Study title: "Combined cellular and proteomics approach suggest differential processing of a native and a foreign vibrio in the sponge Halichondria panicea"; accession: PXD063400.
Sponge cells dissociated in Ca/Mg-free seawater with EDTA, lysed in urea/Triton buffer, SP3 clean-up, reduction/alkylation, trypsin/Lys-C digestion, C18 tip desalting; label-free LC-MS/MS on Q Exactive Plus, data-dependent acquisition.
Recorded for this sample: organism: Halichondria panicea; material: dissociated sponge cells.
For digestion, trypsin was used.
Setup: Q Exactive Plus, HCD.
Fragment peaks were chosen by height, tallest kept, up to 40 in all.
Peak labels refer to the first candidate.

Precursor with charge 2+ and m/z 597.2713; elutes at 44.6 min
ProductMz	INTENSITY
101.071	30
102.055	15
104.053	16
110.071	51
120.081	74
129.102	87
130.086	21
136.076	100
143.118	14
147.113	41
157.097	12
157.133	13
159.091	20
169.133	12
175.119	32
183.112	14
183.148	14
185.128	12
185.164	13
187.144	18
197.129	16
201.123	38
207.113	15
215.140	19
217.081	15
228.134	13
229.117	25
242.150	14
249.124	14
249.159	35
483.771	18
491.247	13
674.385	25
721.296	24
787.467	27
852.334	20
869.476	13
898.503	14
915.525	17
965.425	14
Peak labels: y1 +K = 147.113, y5 = 491.247, y7 +DD = 721.296, y8 +M = 852.334, y9 +L = 965.425, b2 +LD = 229.117, y1-H2O = 129.102, y1-NH3 = 130.086, a2 = 201.123, M immonium = 104.053
Likeliest peptide: LDLMDDGTDAK [0.99]
Modifications: none | Formula: C48H80N12O21S | Error: -0.1 ppm | Share of listed intensity explained: 30% | Neutral mass: 1192.528 Da | Order taken from the database: L1-D2, G7-A10